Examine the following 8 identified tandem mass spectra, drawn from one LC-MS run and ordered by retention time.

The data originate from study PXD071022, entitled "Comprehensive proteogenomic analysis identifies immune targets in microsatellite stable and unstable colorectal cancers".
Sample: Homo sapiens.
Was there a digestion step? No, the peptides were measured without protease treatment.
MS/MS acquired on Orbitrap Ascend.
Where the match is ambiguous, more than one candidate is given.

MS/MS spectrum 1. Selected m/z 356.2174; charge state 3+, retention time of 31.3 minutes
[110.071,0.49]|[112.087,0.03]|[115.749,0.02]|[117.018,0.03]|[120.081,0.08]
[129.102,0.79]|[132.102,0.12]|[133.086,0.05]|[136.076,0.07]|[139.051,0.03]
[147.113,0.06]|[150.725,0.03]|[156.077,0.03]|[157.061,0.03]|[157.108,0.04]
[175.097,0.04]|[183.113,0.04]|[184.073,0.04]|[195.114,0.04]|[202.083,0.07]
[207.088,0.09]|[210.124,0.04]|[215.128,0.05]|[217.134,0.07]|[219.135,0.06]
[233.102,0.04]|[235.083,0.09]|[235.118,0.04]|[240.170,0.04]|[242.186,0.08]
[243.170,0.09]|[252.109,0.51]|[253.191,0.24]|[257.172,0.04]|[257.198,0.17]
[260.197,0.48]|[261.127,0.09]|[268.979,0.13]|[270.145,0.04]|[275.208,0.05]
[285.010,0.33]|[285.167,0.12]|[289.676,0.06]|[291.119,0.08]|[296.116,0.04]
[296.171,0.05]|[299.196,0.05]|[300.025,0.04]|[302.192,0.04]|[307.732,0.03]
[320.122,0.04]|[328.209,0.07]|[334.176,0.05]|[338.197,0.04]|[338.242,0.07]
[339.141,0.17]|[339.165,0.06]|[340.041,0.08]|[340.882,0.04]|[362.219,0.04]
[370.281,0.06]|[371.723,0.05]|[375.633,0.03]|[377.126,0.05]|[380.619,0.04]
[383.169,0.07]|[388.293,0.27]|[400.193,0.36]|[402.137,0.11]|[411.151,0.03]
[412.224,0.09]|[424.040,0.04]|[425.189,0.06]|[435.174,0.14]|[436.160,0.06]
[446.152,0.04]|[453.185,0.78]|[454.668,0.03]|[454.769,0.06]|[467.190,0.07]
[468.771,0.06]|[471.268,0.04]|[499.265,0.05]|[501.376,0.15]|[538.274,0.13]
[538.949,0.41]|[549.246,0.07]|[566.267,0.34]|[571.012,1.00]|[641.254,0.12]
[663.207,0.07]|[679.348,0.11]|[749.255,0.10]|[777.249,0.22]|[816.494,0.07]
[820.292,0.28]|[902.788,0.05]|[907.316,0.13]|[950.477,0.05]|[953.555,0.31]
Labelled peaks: 132.102 y1, 260.197 y2, 388.293 y3, 501.376 y4, 307.732 y5^2+, 252.109 b2, 339.141 b3, 453.185 b4, 566.267 b5, 679.348 b6, 242.186 y2-H2O, 243.170 y2-NH3, 370.281 y3-H2O, 235.083 b2-NH3, 435.174 b4-H2O, 436.160 b4-NH3, 549.246 b5-NH3, 425.189 a4, 538.274 a5, 110.071 imm H
What it could be:
1. HNSNIIKKL (prob. 99%)
Modified residues: none | Precursor mass error: +0.8 ppm | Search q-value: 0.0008

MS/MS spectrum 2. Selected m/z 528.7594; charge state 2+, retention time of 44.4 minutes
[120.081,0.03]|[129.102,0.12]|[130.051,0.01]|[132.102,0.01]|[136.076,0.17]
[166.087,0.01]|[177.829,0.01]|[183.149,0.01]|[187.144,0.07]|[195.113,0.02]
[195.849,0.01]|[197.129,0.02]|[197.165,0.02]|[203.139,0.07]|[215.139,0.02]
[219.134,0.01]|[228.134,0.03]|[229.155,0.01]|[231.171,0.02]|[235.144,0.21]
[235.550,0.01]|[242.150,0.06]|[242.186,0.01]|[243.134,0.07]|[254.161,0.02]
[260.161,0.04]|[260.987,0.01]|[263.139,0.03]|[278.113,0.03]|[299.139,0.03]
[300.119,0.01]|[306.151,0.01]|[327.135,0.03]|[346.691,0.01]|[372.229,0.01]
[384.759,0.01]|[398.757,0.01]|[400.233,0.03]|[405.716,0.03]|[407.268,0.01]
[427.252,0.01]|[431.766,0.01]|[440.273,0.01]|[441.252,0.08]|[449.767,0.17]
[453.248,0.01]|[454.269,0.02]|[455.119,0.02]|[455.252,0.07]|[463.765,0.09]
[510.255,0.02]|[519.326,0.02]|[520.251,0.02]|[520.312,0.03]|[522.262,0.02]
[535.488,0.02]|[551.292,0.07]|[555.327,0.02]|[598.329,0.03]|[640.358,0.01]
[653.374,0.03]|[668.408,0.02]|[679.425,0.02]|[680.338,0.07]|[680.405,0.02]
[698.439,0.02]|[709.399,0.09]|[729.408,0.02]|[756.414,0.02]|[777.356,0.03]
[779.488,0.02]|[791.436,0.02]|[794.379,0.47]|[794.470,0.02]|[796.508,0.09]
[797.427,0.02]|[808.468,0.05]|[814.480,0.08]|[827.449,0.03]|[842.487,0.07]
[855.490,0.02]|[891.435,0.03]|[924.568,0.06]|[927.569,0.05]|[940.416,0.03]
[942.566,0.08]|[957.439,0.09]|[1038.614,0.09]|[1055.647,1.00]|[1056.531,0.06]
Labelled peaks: 166.087 y1, 551.292 y5, 680.338 y6, 794.379 y7, 957.439 y8, 263.139 b2, 891.435 b8, 777.356 y7-NH3, 940.416 y8-NH3, 235.144 a2, 520.251 p-NH3^2+, 120.081 imm F, 136.076 imm Y
What it could be:
1. VYNEGRATF (prob. 99%)
Modified residues: none | Precursor mass error: +0.6 ppm | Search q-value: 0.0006

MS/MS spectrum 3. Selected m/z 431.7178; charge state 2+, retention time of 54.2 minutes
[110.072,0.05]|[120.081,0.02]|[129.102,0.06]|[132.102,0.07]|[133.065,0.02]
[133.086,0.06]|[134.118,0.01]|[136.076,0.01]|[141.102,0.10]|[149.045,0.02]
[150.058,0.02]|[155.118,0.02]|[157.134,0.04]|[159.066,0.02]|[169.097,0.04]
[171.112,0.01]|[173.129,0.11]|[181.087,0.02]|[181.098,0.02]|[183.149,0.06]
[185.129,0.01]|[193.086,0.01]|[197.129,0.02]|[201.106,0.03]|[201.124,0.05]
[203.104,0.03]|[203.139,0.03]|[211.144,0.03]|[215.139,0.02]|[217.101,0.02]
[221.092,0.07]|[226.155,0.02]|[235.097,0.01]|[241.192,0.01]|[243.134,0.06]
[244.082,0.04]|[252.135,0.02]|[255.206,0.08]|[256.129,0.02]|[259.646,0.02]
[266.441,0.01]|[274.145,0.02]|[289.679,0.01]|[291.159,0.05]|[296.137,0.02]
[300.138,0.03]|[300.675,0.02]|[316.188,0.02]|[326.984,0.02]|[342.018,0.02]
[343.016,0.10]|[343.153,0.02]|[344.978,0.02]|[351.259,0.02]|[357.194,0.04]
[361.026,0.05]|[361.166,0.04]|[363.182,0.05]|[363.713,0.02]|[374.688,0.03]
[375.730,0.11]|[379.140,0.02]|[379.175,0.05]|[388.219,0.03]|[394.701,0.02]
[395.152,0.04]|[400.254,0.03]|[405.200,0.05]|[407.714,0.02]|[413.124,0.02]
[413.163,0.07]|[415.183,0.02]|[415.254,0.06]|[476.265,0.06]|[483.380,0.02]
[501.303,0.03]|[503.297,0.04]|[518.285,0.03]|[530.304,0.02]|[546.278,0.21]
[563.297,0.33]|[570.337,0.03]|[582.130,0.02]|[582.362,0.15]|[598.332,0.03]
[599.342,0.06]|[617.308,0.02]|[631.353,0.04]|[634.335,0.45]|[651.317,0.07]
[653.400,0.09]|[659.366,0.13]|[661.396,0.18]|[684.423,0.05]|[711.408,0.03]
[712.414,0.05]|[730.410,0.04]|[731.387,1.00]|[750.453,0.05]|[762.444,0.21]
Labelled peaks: 150.058 y1, 363.182 y3, 476.265 y4, 563.297 y5, 634.335 y6, 731.387 y7, 300.138 b3, 357.194 b7^2+, 617.308 y6-NH3, 201.106 a2, 256.129 internal PAS
What it could be:
1. MPASLGRM (prob. 99%)
Modified residues: none | Precursor mass error: +1.1 ppm | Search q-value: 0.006

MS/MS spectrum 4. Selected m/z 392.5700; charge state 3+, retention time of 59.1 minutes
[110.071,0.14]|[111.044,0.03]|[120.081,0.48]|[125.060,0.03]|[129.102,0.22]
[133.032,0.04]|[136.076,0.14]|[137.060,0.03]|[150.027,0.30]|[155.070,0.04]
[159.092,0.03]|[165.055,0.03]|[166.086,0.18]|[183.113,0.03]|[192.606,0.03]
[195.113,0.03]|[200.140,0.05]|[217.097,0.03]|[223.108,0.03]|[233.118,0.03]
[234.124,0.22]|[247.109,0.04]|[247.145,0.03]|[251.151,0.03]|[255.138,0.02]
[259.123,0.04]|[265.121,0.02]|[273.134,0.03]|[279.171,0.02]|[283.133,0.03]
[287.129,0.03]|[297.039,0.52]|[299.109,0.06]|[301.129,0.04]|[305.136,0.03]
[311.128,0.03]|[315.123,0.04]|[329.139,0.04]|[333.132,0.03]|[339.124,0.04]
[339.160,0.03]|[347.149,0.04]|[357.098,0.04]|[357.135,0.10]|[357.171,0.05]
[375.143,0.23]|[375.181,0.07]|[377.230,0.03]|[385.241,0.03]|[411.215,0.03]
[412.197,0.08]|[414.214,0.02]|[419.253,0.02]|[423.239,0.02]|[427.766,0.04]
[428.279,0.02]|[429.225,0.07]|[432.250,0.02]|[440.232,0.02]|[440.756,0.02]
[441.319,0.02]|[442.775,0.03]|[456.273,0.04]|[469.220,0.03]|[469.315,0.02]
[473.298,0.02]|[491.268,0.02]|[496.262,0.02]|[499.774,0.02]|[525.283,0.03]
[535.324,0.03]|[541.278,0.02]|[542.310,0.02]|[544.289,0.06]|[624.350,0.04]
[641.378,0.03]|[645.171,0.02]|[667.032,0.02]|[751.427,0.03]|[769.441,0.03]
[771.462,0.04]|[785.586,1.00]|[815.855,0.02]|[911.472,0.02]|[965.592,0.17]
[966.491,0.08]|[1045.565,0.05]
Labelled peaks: 166.086 y1, 279.171 y2, 535.324 y4, 442.775 y7^2+, 429.225 b3, 542.310 b4, 641.378 b5, 385.241 b6^2+, 411.215 b3-H2O, 412.197 b3-NH3, 525.283 b4-NH3, 624.350 b5-NH3, 440.756 b7-NH3^2+, 414.214 internal YHI, 469.315 internal IVKQ, 110.071 imm H, 120.081 imm F, 136.076 imm Y
What it could be:
1. KYHIVKQIF (prob. 99%)
Modified residues: none | Precursor mass error: +1.6 ppm | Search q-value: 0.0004

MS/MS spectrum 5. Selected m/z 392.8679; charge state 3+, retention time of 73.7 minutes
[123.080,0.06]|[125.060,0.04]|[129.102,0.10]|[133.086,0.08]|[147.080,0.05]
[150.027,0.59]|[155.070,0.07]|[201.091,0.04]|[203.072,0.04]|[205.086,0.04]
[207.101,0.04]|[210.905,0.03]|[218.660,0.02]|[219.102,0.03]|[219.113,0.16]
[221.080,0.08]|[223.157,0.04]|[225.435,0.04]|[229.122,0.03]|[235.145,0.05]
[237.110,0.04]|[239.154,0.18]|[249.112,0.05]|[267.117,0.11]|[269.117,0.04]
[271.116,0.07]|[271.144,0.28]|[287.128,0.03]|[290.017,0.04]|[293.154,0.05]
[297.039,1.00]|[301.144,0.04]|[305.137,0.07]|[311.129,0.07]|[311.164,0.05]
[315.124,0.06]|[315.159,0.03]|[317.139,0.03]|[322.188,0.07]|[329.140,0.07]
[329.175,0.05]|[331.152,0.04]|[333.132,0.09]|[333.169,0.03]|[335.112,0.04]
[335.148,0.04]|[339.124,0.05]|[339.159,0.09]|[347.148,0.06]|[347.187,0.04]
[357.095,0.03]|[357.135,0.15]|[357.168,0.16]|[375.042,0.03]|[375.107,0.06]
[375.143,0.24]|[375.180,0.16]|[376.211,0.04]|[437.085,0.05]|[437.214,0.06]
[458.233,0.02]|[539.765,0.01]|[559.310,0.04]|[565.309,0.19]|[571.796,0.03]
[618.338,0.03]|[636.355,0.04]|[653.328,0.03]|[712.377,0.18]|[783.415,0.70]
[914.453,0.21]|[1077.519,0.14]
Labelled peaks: 322.188 y2, 437.214 y3, 219.113 y3^2+, 565.309 y4, 712.377 y5, 783.415 y6, 914.453 y7, 1077.519 y8, 235.145 a2
What it could be:
1. VYMAFKDRF (prob. 99%)
Modified residues: none | Precursor mass error: +1.8 ppm | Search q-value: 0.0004

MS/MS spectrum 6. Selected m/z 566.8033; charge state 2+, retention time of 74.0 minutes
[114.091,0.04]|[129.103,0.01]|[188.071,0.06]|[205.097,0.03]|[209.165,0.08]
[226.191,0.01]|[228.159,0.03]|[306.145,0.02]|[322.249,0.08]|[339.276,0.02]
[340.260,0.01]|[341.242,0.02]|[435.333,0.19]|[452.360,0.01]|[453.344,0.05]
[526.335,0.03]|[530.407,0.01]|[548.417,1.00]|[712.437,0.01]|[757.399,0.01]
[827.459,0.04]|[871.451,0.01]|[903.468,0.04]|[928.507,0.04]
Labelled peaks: 205.097 y1, 306.145 y2, 526.335 b5, 712.437 b7, 827.459 b8, 928.507 b9
What it could be:
1. KQIGVSVDTW (prob. 90%)
Modified residues: none | Precursor mass error: -0.3 ppm | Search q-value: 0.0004

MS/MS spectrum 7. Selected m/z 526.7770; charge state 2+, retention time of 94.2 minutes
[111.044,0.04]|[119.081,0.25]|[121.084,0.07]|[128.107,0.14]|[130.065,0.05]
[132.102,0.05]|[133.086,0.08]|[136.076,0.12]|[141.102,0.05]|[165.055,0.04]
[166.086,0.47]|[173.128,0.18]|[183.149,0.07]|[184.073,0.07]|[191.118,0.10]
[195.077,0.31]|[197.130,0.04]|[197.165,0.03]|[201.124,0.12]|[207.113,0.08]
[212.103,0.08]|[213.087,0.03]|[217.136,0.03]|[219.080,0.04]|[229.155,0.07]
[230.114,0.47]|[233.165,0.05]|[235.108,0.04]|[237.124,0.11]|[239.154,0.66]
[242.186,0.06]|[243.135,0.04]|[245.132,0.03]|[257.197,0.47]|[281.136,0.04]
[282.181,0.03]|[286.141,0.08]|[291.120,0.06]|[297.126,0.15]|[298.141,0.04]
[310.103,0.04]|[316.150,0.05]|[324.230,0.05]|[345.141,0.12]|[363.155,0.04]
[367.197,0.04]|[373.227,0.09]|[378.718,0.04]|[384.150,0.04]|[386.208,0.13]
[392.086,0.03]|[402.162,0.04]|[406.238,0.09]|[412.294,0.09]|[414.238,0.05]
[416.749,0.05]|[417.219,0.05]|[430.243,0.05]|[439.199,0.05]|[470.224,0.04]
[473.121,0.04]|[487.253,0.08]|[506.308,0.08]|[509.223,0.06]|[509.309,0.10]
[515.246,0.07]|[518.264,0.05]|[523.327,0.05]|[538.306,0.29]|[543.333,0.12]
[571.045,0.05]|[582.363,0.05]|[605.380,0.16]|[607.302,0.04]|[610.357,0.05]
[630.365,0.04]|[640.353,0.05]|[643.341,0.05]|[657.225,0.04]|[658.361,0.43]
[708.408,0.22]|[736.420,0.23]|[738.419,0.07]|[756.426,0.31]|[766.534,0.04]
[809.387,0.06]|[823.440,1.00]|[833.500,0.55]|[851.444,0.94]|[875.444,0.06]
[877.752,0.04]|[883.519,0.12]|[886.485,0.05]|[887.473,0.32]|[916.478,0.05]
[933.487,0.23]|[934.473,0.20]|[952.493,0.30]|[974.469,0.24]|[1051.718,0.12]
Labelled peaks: 166.086 y1, 297.126 y2, 538.306 y4, 708.408 y6, 823.440 y7, 230.114 b2, 345.141 b3, 402.162 b4, 515.246 b5, 643.341 b6, 756.426 b7, 378.718 b7^2+, 887.473 b8, 933.487 y8-H2O, 934.473 y8-NH3, 212.103 b2-H2O, 213.087 b2-NH3, 384.150 b4-H2O, 738.419 b7-H2O, 487.253 a5, 518.264 p-NH3^2+, 286.141 internal DGI, 373.227 internal KLM, 412.294 internal GIKL, 414.238 internal DGIK
What it could be:
1. TQDGIKLMF (prob. 99%)
Modified residues: none | Precursor mass error: +2.1 ppm | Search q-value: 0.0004

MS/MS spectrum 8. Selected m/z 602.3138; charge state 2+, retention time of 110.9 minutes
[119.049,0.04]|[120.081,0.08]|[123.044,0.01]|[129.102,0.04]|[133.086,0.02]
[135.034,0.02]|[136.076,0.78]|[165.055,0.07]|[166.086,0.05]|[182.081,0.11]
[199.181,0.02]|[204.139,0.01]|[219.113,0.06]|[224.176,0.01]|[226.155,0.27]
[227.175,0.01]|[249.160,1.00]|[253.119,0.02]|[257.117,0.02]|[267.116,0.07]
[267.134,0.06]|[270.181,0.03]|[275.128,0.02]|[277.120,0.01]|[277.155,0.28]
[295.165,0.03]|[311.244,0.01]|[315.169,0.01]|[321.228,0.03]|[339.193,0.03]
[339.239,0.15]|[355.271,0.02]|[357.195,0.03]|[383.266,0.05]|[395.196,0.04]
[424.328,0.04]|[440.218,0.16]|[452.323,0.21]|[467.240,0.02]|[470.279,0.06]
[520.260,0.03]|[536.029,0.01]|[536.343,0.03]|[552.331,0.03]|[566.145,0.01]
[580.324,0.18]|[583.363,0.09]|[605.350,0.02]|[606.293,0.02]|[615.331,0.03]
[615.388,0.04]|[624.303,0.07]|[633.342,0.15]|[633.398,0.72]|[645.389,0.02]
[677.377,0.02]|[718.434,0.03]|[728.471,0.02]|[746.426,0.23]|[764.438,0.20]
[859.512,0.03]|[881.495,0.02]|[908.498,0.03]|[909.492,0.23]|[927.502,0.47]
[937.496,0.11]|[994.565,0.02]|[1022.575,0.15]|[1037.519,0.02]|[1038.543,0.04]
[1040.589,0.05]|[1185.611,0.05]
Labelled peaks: 166.086 y1, 267.134 y2, 624.303 y5, 467.240 b3, 580.324 b4, 677.377 b5, 339.193 b5^2+, 937.496 b7, 1038.543 b8, 606.293 y5-H2O, 552.331 a4, 120.081 imm F, 136.076 imm Y
What it could be:
1. RYFLPPYTF (prob. 99%)
Modified residues: none | Precursor mass error: +0.5 ppm | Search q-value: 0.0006
Probable second peptide in the scan: YLYMPKLLY (2+), giving 182.081 y1, 277.155 b2, 295.165 y2, 440.218 b3, 536.343 y4, 633.398 y5, 764.438 y6, 909.492 b7, 927.502 y7, 1022.575 b8, 1040.589 y8